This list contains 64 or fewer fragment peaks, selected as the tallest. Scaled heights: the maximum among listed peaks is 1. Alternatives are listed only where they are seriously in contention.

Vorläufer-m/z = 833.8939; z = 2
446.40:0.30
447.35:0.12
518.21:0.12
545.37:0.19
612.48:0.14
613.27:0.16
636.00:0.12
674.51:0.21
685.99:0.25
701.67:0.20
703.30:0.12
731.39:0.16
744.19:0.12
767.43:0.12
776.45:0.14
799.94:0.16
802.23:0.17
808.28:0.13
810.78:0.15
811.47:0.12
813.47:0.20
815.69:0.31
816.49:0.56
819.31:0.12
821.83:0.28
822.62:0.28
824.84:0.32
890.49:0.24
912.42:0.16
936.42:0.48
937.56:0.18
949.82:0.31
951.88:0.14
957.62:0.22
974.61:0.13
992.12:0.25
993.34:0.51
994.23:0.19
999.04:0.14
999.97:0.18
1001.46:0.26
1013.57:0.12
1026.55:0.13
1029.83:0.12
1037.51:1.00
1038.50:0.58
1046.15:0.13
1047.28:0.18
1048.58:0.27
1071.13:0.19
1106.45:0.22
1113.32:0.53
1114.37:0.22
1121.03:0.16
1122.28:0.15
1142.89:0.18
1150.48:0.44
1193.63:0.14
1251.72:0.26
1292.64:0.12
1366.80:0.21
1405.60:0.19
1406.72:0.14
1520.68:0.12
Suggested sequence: DNADTITDFEVAIDK [99%]
Formula: C71H111N17O29; Precursor error: -0.1 ppm; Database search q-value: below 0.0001; Residues the ladder does not order: N2-A3, D8-F9
What each peak is:
y4: 446.40
y5: 545.37
y6: 674.51
y8: 936.42
y9: 1037.51
y10: 1150.48
y11: 1251.72
y12: 1366.80
y14 2+: 776.45
b7: 731.39
b9: 993.34
b12: 1292.64
b13: 1405.60
b14: 1520.68
b6-NH3: 613.27
precursor-H2O 2+: 824.84
y4 13C: 447.35
y8 13C: 937.56
b9 13C: 994.23
y9 13C: 1038.50
b13 13C: 1406.72

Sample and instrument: The study's record names Bathymodiolus thermophilus and Bathymodiolus azoricus. Recorded for this sample: material: gill tissue. Proteins were digested with trypsin. Expect fragment mass errors of up to 0.5 m/z.